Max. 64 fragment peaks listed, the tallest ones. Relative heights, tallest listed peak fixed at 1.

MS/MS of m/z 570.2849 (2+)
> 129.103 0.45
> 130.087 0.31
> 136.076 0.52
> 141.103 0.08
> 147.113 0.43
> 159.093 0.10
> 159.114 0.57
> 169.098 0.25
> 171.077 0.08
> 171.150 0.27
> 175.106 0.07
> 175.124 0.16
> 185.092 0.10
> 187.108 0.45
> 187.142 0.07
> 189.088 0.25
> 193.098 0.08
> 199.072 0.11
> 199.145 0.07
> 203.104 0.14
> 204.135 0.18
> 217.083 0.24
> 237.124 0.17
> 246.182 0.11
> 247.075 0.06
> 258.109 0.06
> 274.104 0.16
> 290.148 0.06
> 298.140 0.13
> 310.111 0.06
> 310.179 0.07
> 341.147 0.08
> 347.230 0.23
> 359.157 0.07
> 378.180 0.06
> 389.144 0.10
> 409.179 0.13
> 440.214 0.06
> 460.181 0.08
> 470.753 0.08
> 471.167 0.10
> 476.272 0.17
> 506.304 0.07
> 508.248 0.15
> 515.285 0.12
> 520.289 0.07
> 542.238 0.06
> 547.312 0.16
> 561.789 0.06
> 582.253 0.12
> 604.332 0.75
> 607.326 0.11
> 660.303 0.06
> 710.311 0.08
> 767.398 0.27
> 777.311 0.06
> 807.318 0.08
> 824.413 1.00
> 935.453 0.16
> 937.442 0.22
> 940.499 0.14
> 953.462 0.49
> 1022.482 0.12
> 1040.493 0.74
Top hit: VSEGYGAETVK (99%)
Chemical formula: C49H78N12O19 | Explained intensity: 68% | Bonds covered: 10 of 10 | From protein: Larval cuticle protein LCP-22 (LCP22, O02388) | Protein positions: 64-74 | Species: Bombyx mori | Order not fixed by the main ion series: none
Annotated peaks:
y1-H2O 129.103
y1-NH3 130.087
imm(Y) 136.076
y1 147.113
a2 159.114
b2-H2O 169.098
b2 187.108
internal SE-CO 189.088
internal SE-H2O 199.072
internal SE 217.083
y2 246.182
internal GAE 258.109
internal SEG 274.104
b3-H2O 298.140
y3 347.230
internal GAET 359.157
y4 476.272
y5 547.312
y6 604.332
y7 767.398
y8 824.413
y9-H2O 935.453
y9 953.462
y10-H2O 1022.482
y10 1040.493

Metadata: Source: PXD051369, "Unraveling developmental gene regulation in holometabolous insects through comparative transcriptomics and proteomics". In terms of species, the sample is from Bombyx mori. Sample details: material: whole animal; time: pupa, day 3 post-pupation; stage: pupa. Proteolysis: trypsin. For these measurements the instrument was Orbitrap Exploris 480 and fragmentation was done by HCD.